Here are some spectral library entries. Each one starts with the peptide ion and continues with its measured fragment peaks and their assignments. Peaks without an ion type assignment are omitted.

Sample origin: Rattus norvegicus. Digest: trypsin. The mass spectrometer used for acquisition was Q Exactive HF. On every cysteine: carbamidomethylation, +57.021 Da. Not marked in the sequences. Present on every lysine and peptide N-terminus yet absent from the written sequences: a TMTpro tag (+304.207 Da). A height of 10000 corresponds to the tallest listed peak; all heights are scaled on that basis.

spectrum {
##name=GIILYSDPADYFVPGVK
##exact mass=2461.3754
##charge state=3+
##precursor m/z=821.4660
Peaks
120.081; 534 "immonium F" | 136.076; 1959 "immonium Y" | 141.102; 197 "internal PA-CO" | 155.081; 486 "internal PG" | 169.097; 278 "internal PA" | 251.103; 172 "internal YS" |
254.150; 149 "internal VPG" | 279.098; 135 "internal DY" | 283.144; 159 "internal YF-CO" | 284.124; 3345 "internal DPA" | 305.214; 163 "whole tag" | 311.139; 149 "internal YF" |
348.119; 183 "internal YSD-H2O" | 362.236; 190 "b1" | 366.129; 157 "internal YSD" | 399.151; 641 "internal DPAD" | 426.165; 115 "internal DYF" | 447.188; 408 "internal PADY" |
447.325; 158 "a2" | 451.320; 1777 "y1" | 475.320; 825 "b2" | 550.388; 606 "y2" | 560.409; 108 "a3" | 588.404; 2230 "b3" |
594.256; 189 "internal PADYF" | 607.410; 1390 "y3" | 673.494; 114 "a4" | 686.452; 131 "y4-H2O" | 701.488; 4146 "b4" | 704.462; 10000 "y4" |
803.531; 749 "y5" | 836.556; 215 "a5" | 864.551; 2551 "b5" | 933.572; 320 "b6-H2O" | 950.598; 112 "y6" | 951.584; 1184 "b6" |
1048.600; 503 "b7-H2O" | 1066.610; 5400 "b7" | 1163.663; 447 "b8" | 1216.690; 124 "b9-H2O" | 1234.700; 192 "b9" | 1331.718; 332 "b10-H2O" |
1349.728; 1051 "b10" | 1512.791; 563 "b11" | 1659.860; 166 "b12"
}
Estimated confidence: high

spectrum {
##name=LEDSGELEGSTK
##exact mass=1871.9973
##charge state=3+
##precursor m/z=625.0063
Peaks
145.061; 228 "internal SG" | 159.076; 119 "internal GE-CO" | 169.061; 194 "internal GE-H2O" | 187.071; 936 "internal GE" | 215.139; 522 "internal EL-CO" | 243.134; 789 "internal EL" |
256.093; 147 "internal SGE-H2O" | 274.104; 208 "internal SGE" | 300.155; 219 "internal GEL" | 305.214; 617 "whole tag" | 311.198; 110 "y3-H2O++" | 390.304; 184 "a1" |
418.299; 1166 "b1" | 451.320; 3503 "y1" | 534.357; 479 "y2-H2O" | 547.341; 972 "b2" | 552.368; 2529 "y2" | 621.389; 119 "y3-H2O" |
639.400; 1499 "y3" | 644.358; 128 "b3-H2O" | 662.368; 1785 "b3" | 678.411; 656 "y4-H2O" | 696.421; 4128 "y4" | 721.405; 113 "a4" |
731.390; 718 "b4-H2O" | 749.400; 1713 "b4" | 788.411; 854 "b5-H2O" | 806.421; 2783 "b5" | 807.450; 465 "y5-H2O" | 825.464; 1193 "y5" |
907.469; 1511 "a6" | 917.454; 750 "b6-H2O" | 935.464; 10000 "b6" | 938.549; 185 "y6" | 1020.557; 145 "a7" | 1030.537; 110 "b7-H2O" |
1048.549; 1091 "b7" | 1177.593; 199 "b8"
}
Estimated confidence: high

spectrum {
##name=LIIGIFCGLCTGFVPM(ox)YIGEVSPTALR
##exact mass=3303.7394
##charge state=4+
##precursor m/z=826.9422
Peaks
120.081; 10000 "immonium F" | 136.076; 2703 "immonium Y" | 175.119; 1361 "y1" | 305.214; 964 "whole tag" | 408.159; 1077 "internal PM(ox)Y" | 418.299; 2023 "b1" |
521.243; 625 "internal PM(ox)YI" | 531.383; 2546 "b2" | 557.341; 1219 "y5" | 644.373; 2457 "y6" | 644.466; 1855 "b3" | 701.489; 7666 "b4" |
743.442; 2025 "y7" | 786.577; 634 "a5" | 814.573; 8096 "b5" | 872.486; 876 "y8" | 929.505; 8428 "y9" | 961.641; 2690 "b6" |
1042.592; 2041 "y10" | 1121.672; 764 "b7" | 1178.697; 1807 "b8" | 1205.652; 2408 "y11" | 1385.741; 5977 "y13-CH4SO" | 1449.741; 3137 "y13"
}
Estimated confidence: high

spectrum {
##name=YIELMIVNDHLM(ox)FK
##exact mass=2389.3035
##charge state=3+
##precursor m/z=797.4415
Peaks
110.071; 7256 "immonium H" | 120.081; 876 "immonium F" | 136.076; 1100 "immonium Y" | 223.155; 474 "internal HL-CO" | 225.098; 581 "internal DH-CO" | 243.134; 376 "internal IE" |
251.150; 623 "internal HL" | 253.093; 465 "internal DH" | 305.214; 1344 "whole tag" | 329.145; 379 "internal VND" | 356.219; 294 "internal IEL" | 367.136; 437 "internal NDH" |
440.283; 882 "a1" | 451.320; 4297 "y1" | 468.278; 2323 "b1" | 581.361; 1780 "b2" | 598.388; 3738 "y2" | 662.357; 424 "y8++" |
681.426; 6987 "y3-CH4SO" | 710.405; 5146 "b3" | 745.424; 2739 "y3" | 794.509; 3779 "y4-CH4SO" | 823.490; 8525 "b4" | 858.508; 1622 "y4" |
926.535; 523 "a5" | 931.569; 1815 "y5-CH4SO" | 954.529; 10000 "b5" | 995.567; 1638 "y5" | 1046.596; 938 "y6-CH4SO" | 1067.614; 5723 "b6" |
1160.639; 1807 "y7-CH4SO" | 1166.682; 2484 "b7" | 1224.637; 1431 "y7" | 1259.708; 1549 "y8-CH4SO" | 1280.729; 750 "b8" | 1323.703; 521 "y8" |
1372.793; 831 "y9-CH4SO" | 1395.752; 4849 "b9" | 1503.832; 564 "y10-CH4SO" | 1504.816; 2812 "a10" | 1515.783; 420 "b10-NH3" | 1532.810; 3975 "b10" |
1567.818; 379 "y10" | 1728.932; 1356 "b12-CH4SO" | 1745.956; 425 "y12-CH4SO" | 1792.928; 922 "b12" | 1923.042; 399 "y13" | 2390.313; 3677 "precursor"
}
Estimated confidence: high

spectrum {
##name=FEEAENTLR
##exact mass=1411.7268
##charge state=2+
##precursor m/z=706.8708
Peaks
112.087; 236 "immonium R-NH3" | 120.081; 451 "immonium F" | 158.092; 438 "y1-NH3" | 175.119; 2668 "y1" | 271.174; 474 "y2-NH3" | 288.203; 327 "y2" |
305.215; 1275 "whole tag" | 389.251; 204 "y3" | 424.288; 211 "a1" | 452.283; 393 "b1" | 486.266; 240 "y4-NH3" | 503.294; 1094 "y4" |
581.326; 439 "b2" | 632.336; 523 "y5" | 682.372; 155 "a3" | 697.866; 176 "precursor-H2O++" | 703.373; 1211 "y6" | 710.368; 792 "b3" |
781.404; 819 "b4" | 832.416; 979 "y7" | 910.448; 1102 "b5" | 961.459; 652 "y8" | 1024.490; 562 "b6" | 1107.531; 566 "b7-H2O" |
1125.539; 347 "b7" | 1412.739; 10000 "precursor"
}
Estimated confidence: high